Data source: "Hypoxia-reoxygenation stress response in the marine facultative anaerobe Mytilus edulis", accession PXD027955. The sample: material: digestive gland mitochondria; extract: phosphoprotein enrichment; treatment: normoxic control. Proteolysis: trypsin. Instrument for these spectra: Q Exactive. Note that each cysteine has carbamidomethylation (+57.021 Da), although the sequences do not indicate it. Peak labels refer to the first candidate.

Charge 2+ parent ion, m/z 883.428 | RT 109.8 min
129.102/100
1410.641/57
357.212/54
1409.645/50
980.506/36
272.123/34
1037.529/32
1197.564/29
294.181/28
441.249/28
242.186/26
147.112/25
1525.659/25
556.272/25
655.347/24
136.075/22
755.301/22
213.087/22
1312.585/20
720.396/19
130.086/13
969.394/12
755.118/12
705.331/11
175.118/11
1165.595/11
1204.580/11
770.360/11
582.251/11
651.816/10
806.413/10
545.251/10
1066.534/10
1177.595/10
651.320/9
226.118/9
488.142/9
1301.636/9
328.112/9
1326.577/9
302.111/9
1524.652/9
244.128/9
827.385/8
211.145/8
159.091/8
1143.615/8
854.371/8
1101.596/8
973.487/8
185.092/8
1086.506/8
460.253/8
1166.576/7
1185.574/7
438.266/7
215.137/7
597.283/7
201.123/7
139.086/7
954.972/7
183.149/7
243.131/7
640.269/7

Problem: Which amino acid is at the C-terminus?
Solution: Lysine, i.e. K.

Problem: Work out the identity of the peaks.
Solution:
129.102	y1-H2O
130.086	y1-NH3
147.112	y1
183.149	int(PL-CO)
185.092	int(DP-CO)
211.145	int(PL)
213.087	int(DP)
242.186	b2
244.128	int(KD)
294.181	y2
328.112	int(DPD)
357.212	b3
441.249	y3
488.142	int(DPDC)
556.272	y4
597.283	b11-NH3^2
655.347	y5
705.331	y12^2
770.360	y6
980.506	y8
1037.529	y9
1197.564	y10
1312.585	y11
1409.645	y12
1410.641	y12+i
1524.652	y13

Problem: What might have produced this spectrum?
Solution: LKDPDCGPLDVDFFK (very high, 99%)

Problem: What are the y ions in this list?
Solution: y1, y2, y3, y4, y5, y6, y8, y9, y10, y11, y12 and y13.

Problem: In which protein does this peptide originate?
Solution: CAPNN (MEDL_14116, A0A8S3QR75), residues 358 to 372; it is shared, with other genes numbering 1.